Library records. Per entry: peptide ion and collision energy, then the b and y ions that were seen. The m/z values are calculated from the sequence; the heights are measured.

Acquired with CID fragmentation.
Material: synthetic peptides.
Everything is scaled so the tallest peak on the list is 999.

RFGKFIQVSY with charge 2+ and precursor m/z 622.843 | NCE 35
182.081(40) [y1] 269.113(150) [y2] 304.177(50) [b2]
318.684(30) [b5²⁺] 361.198(100) [b3] 368.182(70) [y3]
375.227(60) [b6²⁺] 439.256(70) [b7²⁺] 442.747(120) [y7²⁺]
471.258(40) [y8²⁺] 489.293(999) [b4] 496.240(80) [y4]
532.306(539) [b9²⁺] 609.324(30) [y5] 636.362(110) [b5]
749.446(420) [b6] 756.393(10) [y6] 877.504(410) [b7]
976.573(160) [b8] 1063.605(30) [b9] 1088.578(20) [y9]

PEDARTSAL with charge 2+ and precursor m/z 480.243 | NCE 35
203.139(50) [y2] 227.103(300) [b2] 335.661(40) [b6²⁺]
342.130(180) [b3] 379.177(160) [b7²⁺] 391.219(40) [y4]
413.167(20) [b4] 414.696(519) [b8²⁺] 547.320(60) [y5]
569.268(90) [b5] 618.357(220) [y6] 670.315(30) [b6]
733.384(999) [y7] 757.348(80) [b7] 828.385(190) [b8]
862.427(280) [y8]

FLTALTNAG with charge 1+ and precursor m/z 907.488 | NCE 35
362.207(10) [b3] 433.245(30) [b4] 475.251(50) [y5]
546.329(150) [b5] 647.376(210) [b6] 761.419(170) [b7]
832.456(999) [b8]

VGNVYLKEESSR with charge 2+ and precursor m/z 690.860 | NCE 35
262.151(20) [y2] 271.140(200) [b3] 349.183(140) [y3]
370.208(90) [b4] 424.727(10) [y7²⁺] 478.226(250) [y4]
506.259(70) [y8²⁺] 516.772(120) [b9²⁺] 533.272(90) [b5]
555.793(130) [y9²⁺] 607.268(599) [y5] 612.815(210) [y10²⁺]
641.325(320) [y11²⁺] 646.356(140) [b6] 735.363(719) [y6]
774.451(30) [b7] 848.447(639) [y7] 903.493(90) [b8]
1011.511(999) [y8] 1032.536(80) [b9] 1110.579(90) [y9]
1119.568(20) [b10] 1206.600(20) [b11] 1224.622(20) [y10]

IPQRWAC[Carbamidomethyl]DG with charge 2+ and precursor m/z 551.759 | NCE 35
191.066(20) [y2] 211.144(10) [b2] 351.097(60) [y3]
422.134(20) [y4] 446.690(20) [y7²⁺] 456.729(70) [b7²⁺]
495.304(999) [b4] 514.243(190) [b8²⁺] 608.213(20) [y5]
681.383(50) [b5] 752.420(110) [b6] 764.314(50) [y6]
892.373(70) [y7] 912.451(20) [b7] 989.426(60) [y8]

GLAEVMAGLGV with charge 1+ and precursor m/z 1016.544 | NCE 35
470.261(30) [b5] 547.291(50) [y6] 601.301(50) [b6]
672.339(170) [b7] 729.360(210) [b8] 775.402(10) [y8]
842.444(999) [b9] 899.466(340) [b10]

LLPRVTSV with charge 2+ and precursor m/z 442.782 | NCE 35
205.118(50) [y2] 227.175(390) [b2] 329.698(509) [y6²⁺]
384.242(20) [b7²⁺] 386.240(10) [y7²⁺] 579.398(10) [b5]
658.388(999) [y6] 680.445(80) [b6] 767.477(20) [b7]

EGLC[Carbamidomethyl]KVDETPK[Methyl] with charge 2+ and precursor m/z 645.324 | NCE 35
187.071(30) [b2] 258.181(260) [y2] 300.155(50) [b3]
302.153(30) [y5²⁺] 344.178(20) [b6²⁺] 351.687(90) [y6²⁺]
359.229(549) [y3] 415.735(50) [y7²⁺] 460.186(100) [b4]
466.213(20) [b8²⁺] 488.271(969) [y4] 495.750(609) [y8²⁺]
516.737(20) [b9²⁺] 552.292(270) [y9²⁺] 565.263(10) [b10²⁺]
580.803(999) [y10²⁺] 588.281(120) [b5] 603.298(689) [y5]
687.349(160) [b6] 702.367(899) [y6] 802.376(739) [b7]
830.462(519) [y7] 931.419(320) [b8] 990.492(290) [y8]
1032.467(180) [b9] 1103.577(20) [y9] 1129.519(40) [b10]

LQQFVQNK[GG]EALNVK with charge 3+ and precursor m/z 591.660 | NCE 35
242.150(270) [b2] 246.181(40) [y2] 360.224(80) [y3]
370.208(80) [b3] 458.267(150) [y7²⁺] 473.308(100) [y4]
515.288(280) [y8²⁺] 517.277(100) [b4] 544.345(190) [y5]
550.796(60) [b8²⁺] 579.317(110) [y9²⁺] 615.317(70) [b9²⁺]
616.345(280) [b5] 628.852(260) [y10²⁺] 650.836(30) [b10²⁺]
673.388(310) [y6] 702.386(330) [y11²⁺] 707.378(20) [b11²⁺]
744.404(70) [b6] 764.399(30) [b12²⁺] 766.415(999) [y12²⁺]
813.934(40) [b13²⁺] 830.444(70) [y13²⁺] 858.447(20) [b7]
915.526(30) [y7] 1029.569(30) [y8] 1157.627(20) [y9]